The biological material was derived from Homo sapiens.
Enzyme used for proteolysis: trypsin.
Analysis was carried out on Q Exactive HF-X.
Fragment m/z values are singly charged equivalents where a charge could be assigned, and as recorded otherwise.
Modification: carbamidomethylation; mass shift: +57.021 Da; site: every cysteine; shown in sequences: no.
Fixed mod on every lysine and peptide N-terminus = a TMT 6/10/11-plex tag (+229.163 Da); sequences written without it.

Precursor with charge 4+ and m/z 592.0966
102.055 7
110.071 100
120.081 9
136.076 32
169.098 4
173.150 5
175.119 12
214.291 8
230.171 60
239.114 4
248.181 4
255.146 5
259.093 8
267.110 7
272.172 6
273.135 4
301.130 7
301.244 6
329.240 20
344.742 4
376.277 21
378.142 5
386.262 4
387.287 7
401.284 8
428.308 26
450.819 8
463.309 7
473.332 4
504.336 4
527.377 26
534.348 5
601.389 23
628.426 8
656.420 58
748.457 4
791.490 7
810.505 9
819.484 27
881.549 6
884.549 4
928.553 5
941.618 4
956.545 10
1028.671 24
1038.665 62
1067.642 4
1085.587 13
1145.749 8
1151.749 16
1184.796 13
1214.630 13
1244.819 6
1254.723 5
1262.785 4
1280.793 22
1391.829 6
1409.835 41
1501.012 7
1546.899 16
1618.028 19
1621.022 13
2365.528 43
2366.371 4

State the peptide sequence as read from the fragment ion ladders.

A precursor at m/z 592.0966 with charge 4+ means a neutral mass of 2364.357 Da.

We read the y series from the C-terminus, starting from water plus a proton (19.018):
y1 175.119: +156.101 = R
y2 272.172: +97.053 = P
y 941.618: +669.446 = unidentified residues
y 1038.665: +97.047 = P
y 1151.749: +113.084 = L/I
y 1280.793: +129.044 = E
y 1409.835: +129.042 = E
y 1546.899: +137.064 = H
Subtract the last y ion from the whole peptide (MH+): 818.47 = unidentified residues

From a start of one proton (1.007), the b ions read from the N-terminal end:
b1 329.240: +328.233 = V with the terminal +229.16
b2 428.308: +99.068 = V
b3 527.377: +99.069 = V
b4 656.420: +129.043 = E
b5 819.484: +163.064 = Y
b6 956.545: +137.061 = H
b7 1085.587: +129.042 = E
b8 1214.630: +129.043 = E

So far the sequence reads VVVEYHEELP(669.446 Da)PR, with masses in place of the unread parts. L stands for leucine or isoleucine, which have the same mass.

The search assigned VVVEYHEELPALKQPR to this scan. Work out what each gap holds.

Gap 669.446 -> ALK[TMT6plex]Q (669.438)
The peptide's calculated mass is 2364.357 Da.

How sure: 0.99
Peak assignments:
ion	m/z
immonium E	102.055
immonium H	110.071
immonium Y	136.076
int. PA	169.098
y1	175.119
whole tag	230.171
int. HE-CO	239.114
y2-NH3	255.146
int. EE	259.093
int. HE	267.110
y2	272.172
int. YH-CO	273.135
int. YH	301.130
a1	301.244
b1	329.240
b2	428.308
b3	527.377
a4	628.426
b4	656.420
a5	791.490
b5	819.484
a6	928.553
y6	941.618
b6	956.545
y7	1038.665
b7	1085.587
y8	1151.749
b8	1214.630
y9-H2O	1262.785
y9	1280.793
y10-H2O	1391.829
y10	1409.835
y11	1546.899